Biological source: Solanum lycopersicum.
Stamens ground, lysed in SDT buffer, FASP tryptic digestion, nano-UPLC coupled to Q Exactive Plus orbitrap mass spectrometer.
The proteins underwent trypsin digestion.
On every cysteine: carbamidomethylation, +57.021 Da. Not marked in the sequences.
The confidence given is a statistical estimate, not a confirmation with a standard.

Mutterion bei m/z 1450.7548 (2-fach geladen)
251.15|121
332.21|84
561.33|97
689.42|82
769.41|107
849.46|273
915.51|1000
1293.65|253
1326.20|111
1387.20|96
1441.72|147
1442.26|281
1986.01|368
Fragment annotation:
  251.15 b2
  332.21 b3-H2O
  561.33 y5
  689.42 y6
  849.46 b9
  915.51 y8
  1293.65 b13
  1442.26 prec-NH3(2+)
  1986.01 b19
Assignment: HLVGGSANISDEIFGEFIVPEKAETLK - uncertain
Measured neutral mass: 2899.495 Da